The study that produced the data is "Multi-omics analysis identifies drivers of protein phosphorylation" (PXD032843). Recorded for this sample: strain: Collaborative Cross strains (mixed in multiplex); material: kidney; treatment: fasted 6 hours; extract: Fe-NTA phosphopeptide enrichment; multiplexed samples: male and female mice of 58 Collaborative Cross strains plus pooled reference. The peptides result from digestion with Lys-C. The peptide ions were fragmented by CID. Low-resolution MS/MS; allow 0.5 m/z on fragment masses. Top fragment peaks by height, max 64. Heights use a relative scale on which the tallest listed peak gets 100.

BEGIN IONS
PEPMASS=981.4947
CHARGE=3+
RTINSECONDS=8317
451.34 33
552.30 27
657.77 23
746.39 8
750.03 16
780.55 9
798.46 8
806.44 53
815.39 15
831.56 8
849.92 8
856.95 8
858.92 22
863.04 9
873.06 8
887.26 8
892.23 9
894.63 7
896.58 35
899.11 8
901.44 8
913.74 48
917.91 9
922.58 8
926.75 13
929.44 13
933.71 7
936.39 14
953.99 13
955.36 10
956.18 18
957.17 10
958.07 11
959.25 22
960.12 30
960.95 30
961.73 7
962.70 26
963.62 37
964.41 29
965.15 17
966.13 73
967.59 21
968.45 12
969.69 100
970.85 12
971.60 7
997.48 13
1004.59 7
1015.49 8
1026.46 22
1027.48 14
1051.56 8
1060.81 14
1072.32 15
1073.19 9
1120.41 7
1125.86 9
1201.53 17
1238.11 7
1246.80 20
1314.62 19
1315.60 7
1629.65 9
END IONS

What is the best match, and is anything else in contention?
[+304.2071]-VC[+57.0215]S[+79.9663]IDLEIDSLSSLLDDMTK[+304.2071]
Certainty: fairly confident, 95%

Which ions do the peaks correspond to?
y5: 913.74
y1: 451.34
y2: 552.30
b8^2 or y9^2: 657.77
b5 or b14^2: 959.25
y6: 1026.46
b12^2: 858.92
b19^2: 1246.80
b8: 1314.62
b7: 1201.53
b10-18^2: 750.03
b6: 1072.32
b11^2 or y12^2: 815.39
y14^2: 936.39
y6+i: 1027.48
b11: 1629.65
y4: 798.46
b4-98: 746.39
b15^2: 1015.49
b12-18^2: 849.92
b8+i: 1315.60

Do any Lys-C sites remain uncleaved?
There are none.

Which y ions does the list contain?
y1, y2, y4, y5, y6 and y14.

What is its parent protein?
Zyxin (Zyx, Q62523), residues 142 to 161.

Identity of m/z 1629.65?
mz=1629.65; ion=b11; description=the first 11 residues (VCSIDLEIDSL), charge 1+